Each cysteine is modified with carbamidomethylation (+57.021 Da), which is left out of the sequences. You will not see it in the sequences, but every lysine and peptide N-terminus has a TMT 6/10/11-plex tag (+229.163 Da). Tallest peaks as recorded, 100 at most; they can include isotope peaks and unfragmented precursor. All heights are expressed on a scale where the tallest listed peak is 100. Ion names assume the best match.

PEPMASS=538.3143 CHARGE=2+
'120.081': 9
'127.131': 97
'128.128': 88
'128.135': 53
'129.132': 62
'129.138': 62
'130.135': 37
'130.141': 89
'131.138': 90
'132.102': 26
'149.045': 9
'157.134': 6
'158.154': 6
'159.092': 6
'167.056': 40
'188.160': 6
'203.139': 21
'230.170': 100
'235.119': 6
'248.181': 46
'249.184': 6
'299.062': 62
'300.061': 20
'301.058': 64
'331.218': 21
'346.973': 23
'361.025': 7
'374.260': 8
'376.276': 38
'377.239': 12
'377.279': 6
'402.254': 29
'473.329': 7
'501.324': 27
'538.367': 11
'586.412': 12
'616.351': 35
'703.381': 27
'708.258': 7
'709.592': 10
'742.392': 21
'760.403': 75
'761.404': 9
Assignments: 132.102 -> y1 +L | 203.139 -> y2 +A | 331.218 -> b1 +T | 402.254 -> b2 +A | 501.324 -> b3 +V | 616.351 -> b4 +D | 703.381 -> b5 +S | 760.403 -> b6 +G | 742.392 -> b6-H2O | 374.260 -> a2 | 473.329 -> a3 | 230.170 -> intact tag | 127.131 -> reporter | 128.128 -> reporter | 128.135 -> reporter | 129.132 -> reporter | 129.138 -> reporter | 130.135 -> reporter | 130.141 -> reporter | 131.138 -> reporter | 761.404 -> b6 iso1
Likeliest peptide: TAVDSGIAL
Certainty: almost certain, 99%
Modified residues: only the fixed ones
Chemical formula: C44[13C]4H83N10[15N]O16
Calculated mass: 1074.6124 Da
Cleavages seen: 8 of 8
Termini: one end was not made by the enzyme

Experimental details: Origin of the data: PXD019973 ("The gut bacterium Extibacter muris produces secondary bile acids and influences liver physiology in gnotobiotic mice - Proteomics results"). Source organism: Mus musculus. Sample details: material: liver. Enzyme used for proteolysis: trypsin. Spectrometer: Q Exactive HF.